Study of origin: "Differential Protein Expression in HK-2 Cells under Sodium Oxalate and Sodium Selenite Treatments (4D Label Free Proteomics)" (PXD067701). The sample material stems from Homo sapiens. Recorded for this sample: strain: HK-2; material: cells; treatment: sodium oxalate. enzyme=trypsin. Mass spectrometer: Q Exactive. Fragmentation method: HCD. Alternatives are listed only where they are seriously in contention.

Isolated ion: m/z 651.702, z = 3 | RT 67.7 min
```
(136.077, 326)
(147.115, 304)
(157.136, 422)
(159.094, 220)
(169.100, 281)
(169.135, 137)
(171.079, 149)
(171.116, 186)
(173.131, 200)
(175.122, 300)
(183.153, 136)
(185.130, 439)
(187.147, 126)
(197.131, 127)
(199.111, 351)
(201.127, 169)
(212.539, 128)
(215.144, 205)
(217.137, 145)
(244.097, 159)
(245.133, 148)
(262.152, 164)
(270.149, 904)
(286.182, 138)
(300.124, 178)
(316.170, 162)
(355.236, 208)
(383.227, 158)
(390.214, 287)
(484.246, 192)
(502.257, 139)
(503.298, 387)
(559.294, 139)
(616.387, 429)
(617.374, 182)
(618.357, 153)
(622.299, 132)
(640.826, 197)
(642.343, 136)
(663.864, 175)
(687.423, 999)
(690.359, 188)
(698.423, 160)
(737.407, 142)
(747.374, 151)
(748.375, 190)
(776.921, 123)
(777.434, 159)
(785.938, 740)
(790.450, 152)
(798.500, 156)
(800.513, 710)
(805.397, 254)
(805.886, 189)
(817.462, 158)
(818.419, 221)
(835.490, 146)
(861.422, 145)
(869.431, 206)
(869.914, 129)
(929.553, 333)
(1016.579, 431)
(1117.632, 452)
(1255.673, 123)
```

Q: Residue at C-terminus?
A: Lysine, i.e. K.

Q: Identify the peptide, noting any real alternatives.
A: TPAIPFASYGLHHTSLLK 0.99

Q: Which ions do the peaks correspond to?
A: immonium Y 136.077 | y1 147.115 | a2 171.116 | y3^2+ 187.147 | b2 199.111 | b3 270.149 | internal PFA 316.170 | a4 355.236 | b4 383.227 | y9^2+ 503.298 | y12^2+ 663.864 | y6 698.423 | y13^2+ 737.407 | b14^2+ 747.374 | y14-H2O^2+ 776.921 | y14-NH3^2+ 777.434 | y14^2+ 785.938 | y7-H2O 817.462 | y7 835.490 | y11 1255.673

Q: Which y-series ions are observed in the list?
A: y1, y3, y6, y7, y9, y11, y12, y13 and y14.

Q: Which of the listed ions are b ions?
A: b2, b3, b4 and b14.

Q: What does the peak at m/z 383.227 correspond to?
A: Identity of m/z 383.227: b4 - the first 4 residues (TPAI), charge 1+.

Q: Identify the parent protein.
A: Sphingomyelin phosphodiesterase 4 (SMPD4, Q9NXE4), residues 260 to 277.